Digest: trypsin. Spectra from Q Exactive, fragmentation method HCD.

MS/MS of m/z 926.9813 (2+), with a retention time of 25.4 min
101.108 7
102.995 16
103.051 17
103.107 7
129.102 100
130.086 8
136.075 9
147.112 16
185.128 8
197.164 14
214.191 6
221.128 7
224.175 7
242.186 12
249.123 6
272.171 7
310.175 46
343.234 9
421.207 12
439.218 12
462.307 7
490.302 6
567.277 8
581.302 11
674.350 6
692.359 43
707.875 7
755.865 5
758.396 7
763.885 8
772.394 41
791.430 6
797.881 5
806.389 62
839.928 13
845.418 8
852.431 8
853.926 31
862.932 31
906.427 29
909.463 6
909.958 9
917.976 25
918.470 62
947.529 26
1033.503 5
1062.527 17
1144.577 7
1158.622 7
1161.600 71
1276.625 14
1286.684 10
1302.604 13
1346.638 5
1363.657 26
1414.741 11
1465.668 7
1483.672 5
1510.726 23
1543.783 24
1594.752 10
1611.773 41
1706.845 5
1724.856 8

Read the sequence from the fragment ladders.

Charge 2+ and m/z 926.9813 put the neutral mass of the precursor at 1851.948 Da.

For the y series, read from the C-terminus and start from water plus a proton (19.018):
y1 147.112: +128.094 = K
y2 310.175: +163.063 = Y
y3 439.218: +129.043 = E
y4 567.277: +128.059 = Q
y 906.427: +339.150 = a stretch that the mass alone does not identify
y 1062.527: +156.100 = R
y 1161.600: +99.073 = V
y 1276.625: +115.025 = D
y 1363.657: +87.032 = S
y 1510.726: +147.069 = F
y 1611.773: +101.047 = T
y 1724.856: +113.083 = L/I
What remains between the final y ion and the whole peptide (MH+)? 128.10 = K

b ladder, starting at 1.007 for a proton, read from the N-terminus:
b2 242.186: +241.179 = a mass that would fit K + L/I
b3 343.234: +101.048 = T
b4 490.302: +147.068 = F
b6 692.359: +202.057 = a mass that would fit D + S
b7 791.430: +99.071 = V
b8 947.529: +156.099 = R
b10 1158.622: +211.093 = a mass that would fit N + P
b11 1286.684: +128.062 = Q
b12 1414.741: +128.057 = Q
b13 1543.783: +129.042 = E
b14 1706.845: +163.062 = Y
MH+ - H2O - last b ion: 128.10 = K

That gives KLTFSDVR<211.093>QQEYK; these steps do not settle the rest. L stands for leucine or isoleucine, which have the same mass.

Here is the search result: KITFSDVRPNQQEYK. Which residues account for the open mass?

211.093 = PN (calculated 211.096)
The peptide's calculated mass is 1851.948 Da.

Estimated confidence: 0.99
Fragment assignments: 101.108: a_1, 129.102: y_1-H2O, 130.086: y_1-NH3, 136.075: immonium Y, 147.112: y_1, 214.191: a_2, 221.128: internal TF-CO, 224.175: b_2-H2O, 242.186: b_2, 249.123: internal TF, 310.175: y_2, 343.234: b_3, 421.207: y_3-H2O, 439.218: y_3, 462.307: a_4, 490.302: b_4, 567.277: y_4, 581.302: y_9++, 674.350: b_6-H2O, 692.359: b_6, 707.875: b_12++, 755.865: y_12++, 763.885: b_13-NH3++, 772.394: b_13++, 791.430: b_7, 797.881: y_13-NH3++, 806.389: y_13++, 845.418: b_14-NH3++, 853.926: b_14++, 862.932: y_14++, 906.427: y_7, 917.976: precursor-H2O++, 918.470: precursor-NH3++, 947.529: b_8, 1062.527: y_8, 1144.577: y_9-NH3, 1158.622: b_10, 1161.600: y_9, 1276.625: y_10, 1286.684: b_11, 1346.638: y_11-NH3, 1363.657: y_11, 1414.741: b_12, 1510.726: y_12, 1543.783: b_13, 1594.752: y_13-NH3, 1611.773: y_13, 1706.845: b_14, 1724.856: y_14